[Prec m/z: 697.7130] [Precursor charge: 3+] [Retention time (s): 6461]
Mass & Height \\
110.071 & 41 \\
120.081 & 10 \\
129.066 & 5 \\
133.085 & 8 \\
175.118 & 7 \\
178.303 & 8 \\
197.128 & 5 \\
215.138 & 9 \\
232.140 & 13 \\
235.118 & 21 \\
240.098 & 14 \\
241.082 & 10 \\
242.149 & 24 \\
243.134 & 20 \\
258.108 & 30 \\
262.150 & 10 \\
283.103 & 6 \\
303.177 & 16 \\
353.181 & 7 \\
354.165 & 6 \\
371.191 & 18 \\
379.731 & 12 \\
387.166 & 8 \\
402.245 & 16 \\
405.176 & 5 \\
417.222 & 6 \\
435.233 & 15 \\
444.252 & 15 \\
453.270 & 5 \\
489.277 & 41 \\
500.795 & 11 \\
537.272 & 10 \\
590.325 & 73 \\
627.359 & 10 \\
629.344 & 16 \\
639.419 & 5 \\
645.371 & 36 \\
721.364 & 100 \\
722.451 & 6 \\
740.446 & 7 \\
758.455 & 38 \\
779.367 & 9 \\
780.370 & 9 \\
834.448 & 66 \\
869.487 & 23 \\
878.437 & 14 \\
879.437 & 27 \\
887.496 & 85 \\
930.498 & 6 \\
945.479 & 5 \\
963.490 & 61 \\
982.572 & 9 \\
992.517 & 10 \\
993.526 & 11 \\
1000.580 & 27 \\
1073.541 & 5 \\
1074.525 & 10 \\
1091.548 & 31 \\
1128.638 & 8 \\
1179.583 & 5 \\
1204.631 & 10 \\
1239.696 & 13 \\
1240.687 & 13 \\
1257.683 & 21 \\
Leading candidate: HPSLPLLELQEIMTSVAGR
Probability correct: 99%
Lower-ranked matches: -
PTMs: none
Molecular formula: C92H155N25O28S
Theoretical neutral mass: 2090.1194 Da
Error: -1.1 ppm
Share of listed intensity explained: 84%
Bond coverage: 15 of 18
Organism: Homo sapiens
Neutral mass: 2090.117 Da
Residues whose order the peaks leave open: H1-P2, S3-L4, P5-L6
Peak labels:
immonium H	110.071
internal-AG	129.066
y1	175.118
internal-LE-CO	215.138
y2	232.140
b2	235.118
internal-QE-H2O	240.098
internal-LQ	242.149
internal-LE	243.134
internal-QE	258.108
y3	303.177
internal-ELQ-H2O	353.181
internal-ELQ	371.191
b7 2+	379.731
y4	402.245
b4-H2O	417.222
b4	435.233
b8 2+	444.252
internal-PLLE	453.270
y5	489.277
b9 2+	500.795
y10-H2O 2+	537.272
y6	590.325
b6-H2O	627.359
b11 2+	629.344
b6	645.371
y7	721.364
b7-H2O	740.446
b7	758.455
y8	834.448
b8-H2O	869.487
b8	887.496
b17 2+	930.498
y9-H2O	945.479
y9	963.490
b9-H2O	982.572
b9	1000.580
y10-H2O	1073.541
y10-NH3	1074.525
y10	1091.548
b10	1128.638
y11	1204.631
b11	1257.683

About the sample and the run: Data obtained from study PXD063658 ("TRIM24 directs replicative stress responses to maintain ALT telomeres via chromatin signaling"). organism=Homo sapiens. Sample details: material: cells; extract: streptavidin pull-down of biotinylated proteins. Enzyme used for proteolysis: trypsin. MS2 spectra: HCD, acquired on Orbitrap Fusion Lumos.